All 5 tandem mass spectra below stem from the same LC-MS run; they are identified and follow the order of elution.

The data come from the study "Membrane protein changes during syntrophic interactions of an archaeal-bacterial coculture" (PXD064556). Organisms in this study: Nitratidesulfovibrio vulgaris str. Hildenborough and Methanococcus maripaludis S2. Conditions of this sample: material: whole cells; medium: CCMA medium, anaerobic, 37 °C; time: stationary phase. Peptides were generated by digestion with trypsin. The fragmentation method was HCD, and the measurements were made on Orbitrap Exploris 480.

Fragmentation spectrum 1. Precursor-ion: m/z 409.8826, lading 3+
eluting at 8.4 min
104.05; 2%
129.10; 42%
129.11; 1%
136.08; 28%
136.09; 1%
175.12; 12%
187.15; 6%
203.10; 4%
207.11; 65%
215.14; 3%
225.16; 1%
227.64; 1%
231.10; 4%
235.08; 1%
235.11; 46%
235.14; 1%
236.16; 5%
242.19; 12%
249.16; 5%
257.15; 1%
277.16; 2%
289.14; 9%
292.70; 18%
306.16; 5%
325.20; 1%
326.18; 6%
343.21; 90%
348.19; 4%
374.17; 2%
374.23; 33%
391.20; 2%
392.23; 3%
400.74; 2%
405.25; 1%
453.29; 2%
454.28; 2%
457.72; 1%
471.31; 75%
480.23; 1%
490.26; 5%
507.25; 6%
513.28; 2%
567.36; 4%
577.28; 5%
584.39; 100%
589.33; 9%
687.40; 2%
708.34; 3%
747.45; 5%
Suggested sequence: TIVEAHRDMR
Est. probability: 0.90
Theoretical neutral mass: 1226.6190 Da | Share of listed intensity explained: 8% | Order not shown by the fragments: T1-I2, E4-H6, R7-D8
Ion assignments:
104.05; 2% [Imm-M]
129.10; 42% [n/a]
129.11; 1% [Imm-R]
136.08; 28% [n/a]
136.09; 1% [n/a]
175.12; 12% [y1]
187.15; 6% [a2]
203.10; 4% [n/a]
207.11; 65% [n/a]
215.14; 3% [b2]
225.16; 1% [n/a]
227.64; 1% [n/a]
231.10; 4% [n/a]
235.08; 1% [n/a]
235.11; 46% [n/a]
235.14; 1% [n/a]
236.16; 5% [n/a]
242.19; 12% [n/a]
249.16; 5% [n/a]
257.15; 1% [n/a]
277.16; 2% [n/a]
289.14; 9% [y4²⁺]
292.70; 18% [n/a]
306.16; 5% [y2]
325.20; 1% [n/a]
326.18; 6% [b6²⁺]
343.21; 90% [n/a]
348.19; 4% [n/a]
374.17; 2% [n/a]
374.23; 33% [n/a]
391.20; 2% [n/a]
392.23; 3% [n/a]
400.74; 2% [n/a]
405.25; 1% [n/a]
453.29; 2% [n/a]
454.28; 2% [n/a]
457.72; 1% [y7²⁺]
471.31; 75% [n/a]
480.23; 1% [n/a]
490.26; 5% [n/a]
507.25; 6% [y8²⁺]
513.28; 2% [n/a]
567.36; 4% [n/a]
577.28; 5% [n/a]
584.39; 100% [n/a]
589.33; 9% [n/a]
687.40; 2% [n/a]
708.34; 3% [n/a]
747.45; 5% [n/a]
Likely co-fragmented peptide: AYLKPAR (2+, m/z 409.75): b2 235.11, y3 343.21, b3 348.19, y4 471.31, y5 584.39, y6 747.45

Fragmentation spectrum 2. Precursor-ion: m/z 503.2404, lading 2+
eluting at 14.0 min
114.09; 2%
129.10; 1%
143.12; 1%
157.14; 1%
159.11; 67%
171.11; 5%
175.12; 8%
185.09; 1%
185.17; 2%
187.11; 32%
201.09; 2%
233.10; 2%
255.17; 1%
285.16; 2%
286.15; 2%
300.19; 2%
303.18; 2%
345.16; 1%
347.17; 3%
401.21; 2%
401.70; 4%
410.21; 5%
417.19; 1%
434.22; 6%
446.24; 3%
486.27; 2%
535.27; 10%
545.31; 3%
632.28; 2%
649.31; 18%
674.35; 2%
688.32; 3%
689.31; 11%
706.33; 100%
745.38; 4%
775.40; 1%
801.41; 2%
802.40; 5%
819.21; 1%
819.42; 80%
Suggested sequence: EMAEVVGDR
Est. probability: 0.90
Theoretical neutral mass: 1004.4597 Da | Share of listed intensity explained: 6% | Order not shown by the fragments: E1-M2, G7-D8
Ion assignments:
114.09; 2% [n/a]
129.10; 1% [n/a]
143.12; 1% [n/a]
157.14; 1% [n/a]
159.11; 67% [n/a]
171.11; 5% [n/a]
175.12; 8% [y1]
185.09; 1% [n/a]
185.17; 2% [n/a]
187.11; 32% [n/a]
201.09; 2% [n/a]
233.10; 2% [a2]
255.17; 1% [n/a]
285.16; 2% [n/a]
286.15; 2% [n/a]
300.19; 2% [n/a]
303.18; 2% [n/a]
345.16; 1% [n/a]
347.17; 3% [y3]
401.21; 2% [n/a]
401.70; 4% [n/a]
410.21; 5% [n/a]
417.19; 1% [n/a]
434.22; 6% [n/a]
446.24; 3% [y4]
486.27; 2% [n/a]
535.27; 10% [n/a]
545.31; 3% [y5]
632.28; 2% [n/a]
649.31; 18% [n/a]
674.35; 2% [y6]
688.32; 3% [n/a]
689.31; 11% [n/a]
706.33; 100% [n/a]
745.38; 4% [y7]
775.40; 1% [n/a]
801.41; 2% [n/a]
802.40; 5% [n/a]
819.21; 1% [n/a]
819.42; 80% [n/a]
Likely co-fragmented peptide: SVIGNTMQR (2+, m/z 503.26): b2 187.11, b3 300.19, y2 303.18, y3 434.22, y4 535.27, y5 649.31, y6 706.33, y7 819.42

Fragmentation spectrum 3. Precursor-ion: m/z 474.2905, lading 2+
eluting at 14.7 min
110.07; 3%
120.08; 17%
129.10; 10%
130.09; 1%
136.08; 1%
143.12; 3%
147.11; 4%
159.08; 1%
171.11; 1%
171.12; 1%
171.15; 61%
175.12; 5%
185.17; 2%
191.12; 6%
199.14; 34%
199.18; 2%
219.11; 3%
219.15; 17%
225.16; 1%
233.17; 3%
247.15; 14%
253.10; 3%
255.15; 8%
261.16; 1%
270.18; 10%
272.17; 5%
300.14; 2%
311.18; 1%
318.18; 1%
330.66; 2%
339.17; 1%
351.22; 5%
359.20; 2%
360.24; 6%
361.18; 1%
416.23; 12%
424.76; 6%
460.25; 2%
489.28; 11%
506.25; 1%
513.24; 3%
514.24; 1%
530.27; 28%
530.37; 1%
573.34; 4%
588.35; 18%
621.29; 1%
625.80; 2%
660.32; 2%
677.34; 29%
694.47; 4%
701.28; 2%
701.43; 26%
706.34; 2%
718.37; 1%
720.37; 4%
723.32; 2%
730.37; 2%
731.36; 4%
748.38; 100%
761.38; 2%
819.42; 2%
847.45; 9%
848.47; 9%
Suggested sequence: VFLVEGRK
Est. probability: 0.99
Theoretical neutral mass: 946.5600 Da | Share of listed intensity explained: 21% | Order not shown by the fragments: L3-V4, E5-R7
Ion assignments:
110.07; 3% [n/a]
120.08; 17% [Imm-F]
129.10; 10% [y1-H2O]
130.09; 1% [y1-NH3]
136.08; 1% [n/a]
143.12; 3% [n/a]
147.11; 4% [y1]
159.08; 1% [n/a]
171.11; 1% [n/a]
171.12; 1% [n/a]
171.15; 61% [n/a]
175.12; 5% [n/a]
185.17; 2% [n/a]
191.12; 6% [n/a]
199.14; 34% [n/a]
199.18; 2% [n/a]
219.11; 3% [n/a]
219.15; 17% [a2]
225.16; 1% [n/a]
233.17; 3% [n/a]
247.15; 14% [b2]
253.10; 3% [n/a]
255.15; 8% [n/a]
261.16; 1% [n/a]
270.18; 10% [n/a]
272.17; 5% [n/a]
300.14; 2% [n/a]
311.18; 1% [n/a]
318.18; 1% [n/a]
330.66; 2% [n/a]
339.17; 1% [n/a]
351.22; 5% [y6²⁺]
359.20; 2% [n/a]
360.24; 6% [n/a]
361.18; 1% [n/a]
416.23; 12% [n/a]
424.76; 6% [y7²⁺]
460.25; 2% [n/a]
489.28; 11% [y4]
506.25; 1% [n/a]
513.24; 3% [n/a]
514.24; 1% [n/a]
530.27; 28% [n/a]
530.37; 1% [n/a]
573.34; 4% [n/a]
588.35; 18% [n/a]
621.29; 1% [n/a]
625.80; 2% [n/a]
660.32; 2% [n/a]
677.34; 29% [n/a]
694.47; 4% [n/a]
701.28; 2% [n/a]
701.43; 26% [y6]
706.34; 2% [n/a]
718.37; 1% [n/a]
720.37; 4% [n/a]
723.32; 2% [n/a]
730.37; 2% [n/a]
731.36; 4% [n/a]
748.38; 100% [n/a]
761.38; 2% [n/a]
819.42; 2% [n/a]
847.45; 9% [n/a]
848.47; 9% [n/a]
Likely co-fragmented peptide: VVAFNGSPR (2+, m/z 473.76): y1 175.12, b2 199.14, b3 270.18, y2 272.17, y4 416.23, y5 530.27, y6 677.34, y7 748.38, y8 847.45

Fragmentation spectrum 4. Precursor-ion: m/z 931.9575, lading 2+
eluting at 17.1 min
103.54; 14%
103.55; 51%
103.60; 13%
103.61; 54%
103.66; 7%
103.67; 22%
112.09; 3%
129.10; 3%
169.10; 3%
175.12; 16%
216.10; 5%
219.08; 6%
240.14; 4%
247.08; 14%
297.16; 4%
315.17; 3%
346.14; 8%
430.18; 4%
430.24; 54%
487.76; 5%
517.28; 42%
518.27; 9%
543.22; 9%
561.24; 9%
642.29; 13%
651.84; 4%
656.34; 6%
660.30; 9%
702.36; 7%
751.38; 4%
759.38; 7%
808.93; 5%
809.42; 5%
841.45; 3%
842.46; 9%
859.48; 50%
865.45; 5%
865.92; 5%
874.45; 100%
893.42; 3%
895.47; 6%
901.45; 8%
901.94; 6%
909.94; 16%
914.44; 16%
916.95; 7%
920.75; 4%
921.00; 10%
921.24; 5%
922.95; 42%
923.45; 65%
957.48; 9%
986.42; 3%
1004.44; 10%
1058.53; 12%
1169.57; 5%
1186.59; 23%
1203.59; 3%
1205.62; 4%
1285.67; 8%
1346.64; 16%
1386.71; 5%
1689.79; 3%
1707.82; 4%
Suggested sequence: DMVNTVQTDSVRPASSR
Est. probability: 0.99
Theoretical neutral mass: 1861.8952 Da | Share of listed intensity explained: 65% | Order not shown by the fragments: Q7-T8, S10-R12, P13-S16
Ion assignments:
103.54; 14% [n/a]
103.55; 51% [n/a]
103.60; 13% [n/a]
103.61; 54% [n/a]
103.66; 7% [n/a]
103.67; 22% [n/a]
112.09; 3% [Imm-R-NH3]
129.10; 3% [n/a]
169.10; 3% [internal PA]
175.12; 16% [y1]
216.10; 5% [internal NT]
219.08; 6% [a2]
240.14; 4% [n/a]
247.08; 14% [b2]
297.16; 4% [internal VNT-H2O]
315.17; 3% [internal VNT]
346.14; 8% [b3]
430.18; 4% [n/a]
430.24; 54% [y8²⁺]
487.76; 5% [y9²⁺]
517.28; 42% [y5]
518.27; 9% [n/a]
543.22; 9% [b5-H2O]
561.24; 9% [b5]
642.29; 13% [b6-H2O]
651.84; 4% [y12²⁺]
656.34; 6% [n/a]
660.30; 9% [b6]
702.36; 7% [y13²⁺]
751.38; 4% [n/a]
759.38; 7% [n/a]
808.93; 5% [y15²⁺]
809.42; 5% [y15²⁺+i]
841.45; 3% [n/a]
842.46; 9% [y8-NH3]
859.48; 50% [y8]
865.45; 5% [n/a]
865.92; 5% [n/a]
874.45; 100% [y16²⁺]
893.42; 3% [n/a]
895.47; 6% [n/a]
901.45; 8% [n/a]
901.94; 6% [n/a]
909.94; 16% [n/a]
914.44; 16% [n/a]
916.95; 7% [n/a]
920.75; 4% [n/a]
921.00; 10% [n/a]
921.24; 5% [n/a]
922.95; 42% [prec-H2O²⁺]
923.45; 65% [prec-NH3²⁺]
957.48; 9% [y9-NH3]
986.42; 3% [b9-H2O]
1004.44; 10% [b9]
1058.53; 12% [y10-NH3]
1169.57; 5% [n/a]
1186.59; 23% [y11-NH3]
1203.59; 3% [n/a]
1205.62; 4% [n/a]
1285.67; 8% [y12-NH3]
1346.64; 16% [b12]
1386.71; 5% [y13-NH3]
1689.79; 3% [n/a]
1707.82; 4% [n/a]

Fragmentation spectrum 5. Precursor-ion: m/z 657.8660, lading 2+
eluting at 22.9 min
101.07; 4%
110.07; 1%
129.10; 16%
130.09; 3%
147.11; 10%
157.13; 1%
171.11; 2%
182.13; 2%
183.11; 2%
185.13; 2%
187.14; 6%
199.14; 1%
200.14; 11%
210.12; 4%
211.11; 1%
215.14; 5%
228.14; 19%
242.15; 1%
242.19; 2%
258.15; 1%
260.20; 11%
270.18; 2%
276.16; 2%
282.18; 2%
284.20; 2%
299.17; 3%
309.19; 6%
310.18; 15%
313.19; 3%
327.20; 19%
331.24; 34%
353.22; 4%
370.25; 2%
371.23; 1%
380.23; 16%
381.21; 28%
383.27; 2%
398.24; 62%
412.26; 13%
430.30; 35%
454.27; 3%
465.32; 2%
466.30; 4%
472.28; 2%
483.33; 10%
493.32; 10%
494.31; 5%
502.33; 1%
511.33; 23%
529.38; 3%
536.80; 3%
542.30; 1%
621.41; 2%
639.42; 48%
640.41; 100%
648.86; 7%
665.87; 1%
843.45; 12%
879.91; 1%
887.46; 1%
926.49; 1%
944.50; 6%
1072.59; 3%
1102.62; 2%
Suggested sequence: EIKTPEDLIEK
Est. probability: 0.90
Theoretical neutral mass: 1313.7078 Da | Share of listed intensity explained: 13% | Order not shown by the fragments: E1-I2, P5-D7
Ion assignments:
101.07; 4% [n/a]
110.07; 1% [n/a]
129.10; 16% [y1-H2O]
130.09; 3% [y1-NH3]
147.11; 10% [y1]
157.13; 1% [n/a]
171.11; 2% [n/a]
182.13; 2% [n/a]
183.11; 2% [n/a]
185.13; 2% [n/a]
187.14; 6% [n/a]
199.14; 1% [n/a]
200.14; 11% [n/a]
210.12; 4% [n/a]
211.11; 1% [n/a]
215.14; 5% [a2]
228.14; 19% [n/a]
242.15; 1% [n/a]
242.19; 2% [n/a]
258.15; 1% [y2-H2O]
260.20; 11% [n/a]
270.18; 2% [n/a]
276.16; 2% [y2]
282.18; 2% [n/a]
284.20; 2% [n/a]
299.17; 3% [n/a]
309.19; 6% [n/a]
310.18; 15% [n/a]
313.19; 3% [n/a]
327.20; 19% [n/a]
331.24; 34% [n/a]
353.22; 4% [b3-H2O]
370.25; 2% [n/a]
371.23; 1% [b3]
380.23; 16% [n/a]
381.21; 28% [n/a]
383.27; 2% [n/a]
398.24; 62% [n/a]
412.26; 13% [n/a]
430.30; 35% [n/a]
454.27; 3% [b4-H2O]
465.32; 2% [n/a]
466.30; 4% [n/a]
472.28; 2% [b4]
483.33; 10% [n/a]
493.32; 10% [n/a]
494.31; 5% [n/a]
502.33; 1% [y4]
511.33; 23% [n/a]
529.38; 3% [n/a]
536.80; 3% [y9²⁺]
542.30; 1% [n/a]
621.41; 2% [n/a]
639.42; 48% [n/a]
640.41; 100% [n/a]
648.86; 7% [prec-H2O²⁺]
665.87; 1% [n/a]
843.45; 12% [y7]
879.91; 1% [n/a]
887.46; 1% [n/a]
926.49; 1% [b8]
944.50; 6% [y8]
1072.59; 3% [y9]
1102.62; 2% [n/a]